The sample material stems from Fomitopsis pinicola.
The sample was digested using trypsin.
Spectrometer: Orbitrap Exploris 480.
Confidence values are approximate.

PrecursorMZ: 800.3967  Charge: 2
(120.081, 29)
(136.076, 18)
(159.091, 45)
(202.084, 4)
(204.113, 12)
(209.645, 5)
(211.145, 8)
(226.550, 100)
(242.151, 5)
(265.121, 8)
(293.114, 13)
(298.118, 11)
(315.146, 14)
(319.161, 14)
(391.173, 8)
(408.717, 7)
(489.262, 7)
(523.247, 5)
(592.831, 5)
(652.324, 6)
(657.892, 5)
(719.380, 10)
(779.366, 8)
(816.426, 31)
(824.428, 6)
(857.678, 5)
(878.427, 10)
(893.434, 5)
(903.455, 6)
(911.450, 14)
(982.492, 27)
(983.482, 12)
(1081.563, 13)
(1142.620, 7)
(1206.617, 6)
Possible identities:
1. GFWQVASTAYAVDGK | 99%
Calculated mass: 1598.7729 Da | Precursor error: +3.7 ppm | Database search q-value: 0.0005 | Source protein: Peptidase A1 domain-containing protein (FOMPIDRAFT_1145956, S8E851) | Order taken from the database: G1-W3, T8-A9, A11-V12, D13-K15
Annotated peaks: Imm-F at 120.081, Imm-Y at 136.076, Imm-W at 159.091, y3+ at 319.161, b3+ at 391.173, y5+ at 489.262, y6+ at 652.324, y8+ at 824.428, y9-H2O+ at 893.434, y9+ at 911.450, y10+ at 982.492, y11+ at 1081.563